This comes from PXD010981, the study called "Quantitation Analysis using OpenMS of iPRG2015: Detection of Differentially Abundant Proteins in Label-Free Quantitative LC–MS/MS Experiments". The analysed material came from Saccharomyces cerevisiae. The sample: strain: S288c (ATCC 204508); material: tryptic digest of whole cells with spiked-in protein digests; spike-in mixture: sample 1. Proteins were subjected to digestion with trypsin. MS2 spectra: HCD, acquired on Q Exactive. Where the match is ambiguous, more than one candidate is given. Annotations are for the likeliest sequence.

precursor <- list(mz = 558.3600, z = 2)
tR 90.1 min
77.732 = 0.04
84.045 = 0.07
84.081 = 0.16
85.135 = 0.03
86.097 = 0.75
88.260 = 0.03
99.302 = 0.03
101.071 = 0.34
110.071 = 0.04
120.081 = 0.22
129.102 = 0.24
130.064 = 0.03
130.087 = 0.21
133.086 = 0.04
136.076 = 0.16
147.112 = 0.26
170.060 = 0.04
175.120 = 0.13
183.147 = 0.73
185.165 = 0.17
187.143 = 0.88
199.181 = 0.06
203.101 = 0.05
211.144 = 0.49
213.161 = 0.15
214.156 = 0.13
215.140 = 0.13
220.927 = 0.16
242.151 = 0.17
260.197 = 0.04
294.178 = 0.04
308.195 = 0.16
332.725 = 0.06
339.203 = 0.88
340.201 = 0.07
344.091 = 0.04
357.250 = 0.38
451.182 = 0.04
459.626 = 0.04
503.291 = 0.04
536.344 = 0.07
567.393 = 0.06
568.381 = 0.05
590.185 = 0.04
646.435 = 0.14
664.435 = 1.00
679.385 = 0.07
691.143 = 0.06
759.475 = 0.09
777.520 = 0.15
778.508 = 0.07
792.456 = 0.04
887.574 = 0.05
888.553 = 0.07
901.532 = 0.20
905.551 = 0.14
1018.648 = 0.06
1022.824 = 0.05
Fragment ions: 84.045: imm(Q-17) | 84.081: imm(K-17) | 86.097: imm(L/I) | 101.071: imm(Q) | 129.102: y1-18 | 130.087: y1-17 | 147.112: y1 | 183.147: a2 | 211.144: b2 | 214.156: int LQ-28 | 242.151: int LQ | 260.197: y2 | 308.195: int IPP | 332.725: y6^2 | 339.203: b3 | 357.250: y3 | 567.393: y5 | 664.435: y6 | 759.475: b7 | 777.520: y7 | 888.553: y8-17
Peptide candidates:
1. PLQIPPLPLK, probability 0.99
Modified residues: none | Molecular formula: C55H94N12O12 | Calculated monoisotopic mass: 1114.7114 Da | Precursor error: -5.3 ppm | Explained intensity: 63% | Cleavages seen: 7 of 9 | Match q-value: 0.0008 | Protein: C-1-tetrahydrofolate synthase, cytoplasmic (ADE3, P07245) | Species: Saccharomyces cerevisiae | Order taken from the database: P1-L2, P6-L7